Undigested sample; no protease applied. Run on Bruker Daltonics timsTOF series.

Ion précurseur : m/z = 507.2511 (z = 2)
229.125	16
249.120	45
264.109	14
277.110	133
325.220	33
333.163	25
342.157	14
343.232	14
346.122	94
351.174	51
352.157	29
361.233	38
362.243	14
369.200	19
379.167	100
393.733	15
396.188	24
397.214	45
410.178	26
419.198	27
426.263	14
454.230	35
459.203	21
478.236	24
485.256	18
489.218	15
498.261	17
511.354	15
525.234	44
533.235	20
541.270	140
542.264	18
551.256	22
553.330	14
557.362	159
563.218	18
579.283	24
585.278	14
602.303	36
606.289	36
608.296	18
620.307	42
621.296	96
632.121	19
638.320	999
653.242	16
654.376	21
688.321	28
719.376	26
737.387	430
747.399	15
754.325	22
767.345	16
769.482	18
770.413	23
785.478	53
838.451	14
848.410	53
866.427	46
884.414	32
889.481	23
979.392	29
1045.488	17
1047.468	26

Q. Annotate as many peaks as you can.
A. 249.120 a2 | 277.110 b2 | 369.200 y7++ | 379.167 internal-PSGH | 397.214 y3 | 410.178 internal-SGHQ | 454.230 y4 | 498.261 parent-H2O++ | 541.270 y5 | 542.264 b5-H2O | 620.307 y6-H2O | 621.296 y6-NH3 | 638.320 y6 | 719.376 y7-H2O | 737.387 y7 | 754.325 b7 | 848.410 y8-H2O | 866.427 y8

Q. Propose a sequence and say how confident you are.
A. FEVPSGHQL
How sure: confident, 99%